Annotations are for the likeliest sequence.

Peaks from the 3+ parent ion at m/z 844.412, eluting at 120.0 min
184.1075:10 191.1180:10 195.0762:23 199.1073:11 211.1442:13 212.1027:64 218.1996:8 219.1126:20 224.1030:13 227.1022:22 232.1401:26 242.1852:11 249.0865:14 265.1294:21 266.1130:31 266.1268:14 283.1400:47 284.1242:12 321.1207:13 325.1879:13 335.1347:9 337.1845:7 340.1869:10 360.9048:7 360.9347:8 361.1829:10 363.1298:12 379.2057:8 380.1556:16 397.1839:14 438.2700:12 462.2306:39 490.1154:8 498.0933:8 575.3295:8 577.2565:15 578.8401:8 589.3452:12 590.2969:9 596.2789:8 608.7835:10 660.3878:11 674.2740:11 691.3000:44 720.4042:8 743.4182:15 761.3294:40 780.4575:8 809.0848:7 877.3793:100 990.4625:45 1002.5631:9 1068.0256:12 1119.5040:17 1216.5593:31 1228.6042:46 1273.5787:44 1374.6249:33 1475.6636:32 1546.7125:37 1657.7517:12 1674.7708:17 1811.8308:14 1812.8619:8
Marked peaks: y2 +GR (232.1401); y3 +E (361.1829); y4 +T (462.2306); y5 +D (577.2565); y6 +N (691.3000); y7 +W (877.3793); y8 +I (990.4625); y9 +E (1119.5040); y10 +P (1216.5593); y10^2 (608.7835); y11 +G (1273.5787); y12 +T (1374.6249); y13 +T (1475.6636); y14 +A (1546.7125); y15 +Q (1674.7708); y16 +H (1811.8308); y19^2 +PLI (1068.0256); b2 +NP (212.1027); b3 +A (283.1400); b4 +N (397.1839); b7 +PLI (720.4042); y6-NH3 (674.2740); y15-NH3 (1657.7517); b2-NH3 (195.0762); b3-H2O (265.1294); b3-NH3 (266.1130); b4-NH3 (380.1556); b6-NH3 (590.2969); a2 (184.1075); int(PE-CO) (199.1073); int(PL) (211.1442); int(PE) (227.1022); int(HQ) (266.1268); int(GPE) (284.1242); int(NPL) (325.1879); int(PEI) (340.1869); int(IHQ) (379.2057); int(NPLI) (438.2700); int(PLIHQ) (589.3452)
Proposed sequence: NPANPLIHQATTGPEIWNDTEGR 0.99
Modifications: none | Matched intensity: 75% | Cleavages seen: 18 of 22 | From protein: cysteine synthase (cysK, Q8KEI9) | Protein positions: 147-169 | Neutral mass: 2530.214 Da | Order not fixed by the main ion series: N1-P2, P5-I7, G22-R23

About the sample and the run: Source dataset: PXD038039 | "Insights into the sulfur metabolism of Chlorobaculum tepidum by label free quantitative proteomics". The sample was obtained from Chlorobaculum tepidum TLS. Conditions of this sample: material: whole cell lysate; time: 40 hours post incubation. For digestion, trypsin was used. Fragmentation: HCD.